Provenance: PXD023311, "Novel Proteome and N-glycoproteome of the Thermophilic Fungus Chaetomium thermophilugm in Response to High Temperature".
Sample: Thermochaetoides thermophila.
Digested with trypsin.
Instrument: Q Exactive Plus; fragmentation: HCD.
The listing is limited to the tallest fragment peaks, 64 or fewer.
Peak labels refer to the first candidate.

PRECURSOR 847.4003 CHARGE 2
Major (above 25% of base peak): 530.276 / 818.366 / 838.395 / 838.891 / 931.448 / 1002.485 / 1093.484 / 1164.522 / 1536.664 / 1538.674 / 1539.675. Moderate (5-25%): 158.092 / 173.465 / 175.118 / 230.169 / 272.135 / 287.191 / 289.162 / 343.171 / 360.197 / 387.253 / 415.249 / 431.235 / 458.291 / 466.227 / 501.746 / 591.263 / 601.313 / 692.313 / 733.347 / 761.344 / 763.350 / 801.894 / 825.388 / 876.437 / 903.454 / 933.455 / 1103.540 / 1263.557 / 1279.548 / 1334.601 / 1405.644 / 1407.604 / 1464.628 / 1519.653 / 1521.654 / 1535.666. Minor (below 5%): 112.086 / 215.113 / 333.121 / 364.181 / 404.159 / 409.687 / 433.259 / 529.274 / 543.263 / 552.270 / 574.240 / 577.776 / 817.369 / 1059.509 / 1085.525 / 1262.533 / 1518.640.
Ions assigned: b3 530.276, y12 1164.522, parent-NH3 2+ 838.891, b7 931.448, b6 818.366, b8 1002.485, parent-H2O 2+ 838.395, y11 1093.484, whole tag 230.169, y10 933.455, y8 763.350, b5 761.344, y13 1279.548, a7 903.454, b4 601.313, b2 415.249, b1 287.191, y1 175.118, b9 1103.540, y7 692.313, b11 1334.601, b10 1263.557, y3-NH3 272.135, y3 289.162, a5 733.347, a2 387.253, y4-NH3 343.171, y1-NH3 158.092, y9 876.437, y4 360.197, b12 1405.644, y6 591.263, y5 431.235, y14 1407.604, b9-H2O 1085.525, ATC[Carbamidomethyl]A internal 404.159, y13-NH3 1262.533, y6-NH3 574.240, imm R-NH3 112.086, ATC[Carbamidomethyl] internal 333.121, y2-NH3 215.113
Shortlist:
#1 [TMT6plex]-GQDAC[Carbamidomethyl]GIATC[Carbamidomethyl]AAGGR [0.99]
Mass error: -0.8 ppm
Share of listed intensity explained: 71%
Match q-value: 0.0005
Protein match: Amidophosphoribosyltransferase (CTHT_0062440, G0SE51)
Order not fixed by the main ion series: none